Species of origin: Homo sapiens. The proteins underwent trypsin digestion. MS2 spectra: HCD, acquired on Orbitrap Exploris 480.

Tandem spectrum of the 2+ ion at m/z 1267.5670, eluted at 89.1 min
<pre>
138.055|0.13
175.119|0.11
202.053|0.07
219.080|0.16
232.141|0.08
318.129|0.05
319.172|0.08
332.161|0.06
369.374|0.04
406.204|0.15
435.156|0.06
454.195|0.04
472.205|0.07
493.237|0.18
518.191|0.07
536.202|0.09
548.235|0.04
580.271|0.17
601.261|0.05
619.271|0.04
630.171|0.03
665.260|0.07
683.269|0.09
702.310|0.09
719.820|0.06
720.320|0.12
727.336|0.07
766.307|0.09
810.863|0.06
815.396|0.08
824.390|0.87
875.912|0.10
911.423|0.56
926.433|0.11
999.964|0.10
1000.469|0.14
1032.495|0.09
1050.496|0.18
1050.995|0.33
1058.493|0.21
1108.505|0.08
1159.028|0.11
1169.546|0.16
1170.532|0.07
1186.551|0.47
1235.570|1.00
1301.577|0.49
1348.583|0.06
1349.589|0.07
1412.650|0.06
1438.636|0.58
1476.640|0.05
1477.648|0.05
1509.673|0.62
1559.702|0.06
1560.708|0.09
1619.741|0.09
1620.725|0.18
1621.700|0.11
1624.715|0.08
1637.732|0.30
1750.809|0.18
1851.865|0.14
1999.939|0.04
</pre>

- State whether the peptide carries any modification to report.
  Yes, this peptide carries oxidation on M2.

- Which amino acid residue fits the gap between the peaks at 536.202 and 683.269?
  The step is 147.067; phenylalanine (F) has residue mass 147.068 and matches it.

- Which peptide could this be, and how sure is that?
  AM(+15.99)TDTFTLQAHDQFSPFSSSSGR, near certain

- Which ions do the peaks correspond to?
  y1 175.12
b2 219.08
y2 232.14
internal TDT 318.13
y3 319.17
internal FSP 332.16
y4 406.20
b4 435.16
b5-CH4SO 472.21
y5 493.24
b5-H2O 518.19
b5 536.20
y6 580.27
b6-CH4SO 619.27
b6-H2O 665.26
b6 683.27
y13^2+ 719.82
b7-CH4SO 720.32
y7 727.34
b7-H2O 766.31
y15-NH3^2+ 810.86
y8 824.39
y16^2+ 875.91
y9 911.42
y17^2+ 926.43
y18^2+ 999.96
y18^2+ 13C 1000.47
b10-CH4SO 1032.50
y19^2+ 1050.50
y19^2+ 13C 1051.00
y10 1058.49
y11 1186.55
p-CH4SO^2+ 1235.57
y12 1301.58
b12 1348.58
b12 13C 1349.59
b13-CH4SO 1412.65
y13 1438.64
b13 1476.64
b13 13C 1477.65
y14 1509.67
y15 1637.73
y16 1750.81
y17 1851.87

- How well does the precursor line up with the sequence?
  Calculated m/z 1267.5663 implies an error of +0.6 ppm.

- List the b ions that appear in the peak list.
  b2, b4, b5, b6, b12 and b13.